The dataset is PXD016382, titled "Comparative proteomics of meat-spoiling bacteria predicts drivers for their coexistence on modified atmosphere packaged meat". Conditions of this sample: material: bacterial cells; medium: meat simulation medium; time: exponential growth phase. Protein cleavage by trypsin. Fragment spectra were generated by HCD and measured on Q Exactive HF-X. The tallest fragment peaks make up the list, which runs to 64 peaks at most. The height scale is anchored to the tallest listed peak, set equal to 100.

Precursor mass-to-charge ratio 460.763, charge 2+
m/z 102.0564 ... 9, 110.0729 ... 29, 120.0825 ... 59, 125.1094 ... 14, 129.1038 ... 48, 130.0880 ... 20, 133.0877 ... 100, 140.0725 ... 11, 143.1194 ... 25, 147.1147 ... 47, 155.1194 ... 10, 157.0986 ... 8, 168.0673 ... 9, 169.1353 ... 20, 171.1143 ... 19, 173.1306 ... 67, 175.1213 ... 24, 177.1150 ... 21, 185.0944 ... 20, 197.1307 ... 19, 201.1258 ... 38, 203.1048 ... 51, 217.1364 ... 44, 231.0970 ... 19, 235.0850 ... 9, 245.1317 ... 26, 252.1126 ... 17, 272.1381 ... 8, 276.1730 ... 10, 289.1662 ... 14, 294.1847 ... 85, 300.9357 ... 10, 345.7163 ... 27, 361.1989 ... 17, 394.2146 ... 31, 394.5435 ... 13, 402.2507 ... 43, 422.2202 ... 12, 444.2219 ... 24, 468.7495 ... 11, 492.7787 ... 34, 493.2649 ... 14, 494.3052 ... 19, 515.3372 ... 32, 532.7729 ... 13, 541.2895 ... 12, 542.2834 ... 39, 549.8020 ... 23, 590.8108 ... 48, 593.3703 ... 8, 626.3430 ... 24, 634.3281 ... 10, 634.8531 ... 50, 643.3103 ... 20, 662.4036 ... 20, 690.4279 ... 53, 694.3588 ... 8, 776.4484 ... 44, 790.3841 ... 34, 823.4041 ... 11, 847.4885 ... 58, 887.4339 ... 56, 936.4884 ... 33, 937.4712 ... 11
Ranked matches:
1) TEPVFSLK | 99%
PTMs: none
Share of listed intensity explained: 22%
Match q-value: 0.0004
Observed mass: 919.511 Da
Residues whose order the peaks leave open: T1-E2, F5-L7
Explained peaks: 147.1147: y1 +K | 494.3052: y4 +FSL | 593.3703: y5 +V | 690.4279: y6 +P | 345.7163: y6^2+ | 231.0970: b2 +TE | 129.1038: y1-H2O | 130.0880: y1-NH3 | 643.3103: b6-H2O | 203.1048: a2 | 102.0564: imm E | 120.0825: imm F
Probably co-isolated: IGINHANFLINR, 3+, precursor 461.27. Ions: 171.1143: b2 | 175.1213: y1 | 289.1662: y2 | 402.2507: y3 | 515.3372: y4 | 662.4036: y5 | 776.4484: y6 | 847.4885: y7